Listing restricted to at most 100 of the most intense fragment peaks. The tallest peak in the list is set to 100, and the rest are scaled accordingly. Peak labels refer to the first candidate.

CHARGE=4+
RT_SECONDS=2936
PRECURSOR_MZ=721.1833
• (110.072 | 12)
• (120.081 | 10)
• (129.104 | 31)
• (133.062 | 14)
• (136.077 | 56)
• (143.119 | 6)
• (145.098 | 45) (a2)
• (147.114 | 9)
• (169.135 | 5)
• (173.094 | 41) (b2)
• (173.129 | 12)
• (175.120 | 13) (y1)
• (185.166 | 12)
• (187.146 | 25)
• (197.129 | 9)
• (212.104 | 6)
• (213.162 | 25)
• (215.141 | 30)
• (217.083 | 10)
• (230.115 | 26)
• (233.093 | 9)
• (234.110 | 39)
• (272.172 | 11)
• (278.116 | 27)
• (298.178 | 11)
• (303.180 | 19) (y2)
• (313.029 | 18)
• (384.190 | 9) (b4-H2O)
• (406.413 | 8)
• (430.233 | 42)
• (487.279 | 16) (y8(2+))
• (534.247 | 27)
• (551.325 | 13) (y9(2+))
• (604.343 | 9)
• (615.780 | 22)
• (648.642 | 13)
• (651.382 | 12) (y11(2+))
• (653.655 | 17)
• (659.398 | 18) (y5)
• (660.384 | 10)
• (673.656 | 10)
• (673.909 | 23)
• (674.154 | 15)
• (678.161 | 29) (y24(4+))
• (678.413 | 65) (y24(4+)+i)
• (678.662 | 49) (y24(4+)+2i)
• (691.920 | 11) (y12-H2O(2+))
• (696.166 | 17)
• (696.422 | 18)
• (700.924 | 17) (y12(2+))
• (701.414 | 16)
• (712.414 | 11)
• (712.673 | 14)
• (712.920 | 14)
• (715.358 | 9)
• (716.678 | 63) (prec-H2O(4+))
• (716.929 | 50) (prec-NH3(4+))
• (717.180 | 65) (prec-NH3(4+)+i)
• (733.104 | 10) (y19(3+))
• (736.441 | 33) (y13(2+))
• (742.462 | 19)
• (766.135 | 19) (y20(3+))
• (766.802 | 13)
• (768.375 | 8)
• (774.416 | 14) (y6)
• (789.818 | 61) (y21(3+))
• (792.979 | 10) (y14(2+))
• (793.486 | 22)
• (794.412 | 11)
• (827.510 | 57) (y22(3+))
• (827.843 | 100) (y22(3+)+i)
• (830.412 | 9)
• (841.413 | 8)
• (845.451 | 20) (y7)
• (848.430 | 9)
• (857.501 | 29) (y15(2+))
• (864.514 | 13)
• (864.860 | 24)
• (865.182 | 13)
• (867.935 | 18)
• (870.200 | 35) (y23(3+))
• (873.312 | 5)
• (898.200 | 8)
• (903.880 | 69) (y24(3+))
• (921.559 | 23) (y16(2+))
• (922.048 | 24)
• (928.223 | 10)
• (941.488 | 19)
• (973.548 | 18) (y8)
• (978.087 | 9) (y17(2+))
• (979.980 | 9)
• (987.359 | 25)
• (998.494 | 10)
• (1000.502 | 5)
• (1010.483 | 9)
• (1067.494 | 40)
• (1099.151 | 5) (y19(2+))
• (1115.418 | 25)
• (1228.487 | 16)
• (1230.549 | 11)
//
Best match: TATQLAVNKIKEIAVTVKKADKVEQR (0.99)
Molecular formula: C126H225N37O39 | Theoretical neutral mass: 2880.6760 Da | Matched intensity: 49% | Source protein: T-complex protein 1 subunit eta (CCT7, Q99832) | Residues: 127-152 | Taxon: Homo sapiens

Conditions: The sample was taken from Homo sapiens. Protease: trypsin. Which fragmentation method? HCD.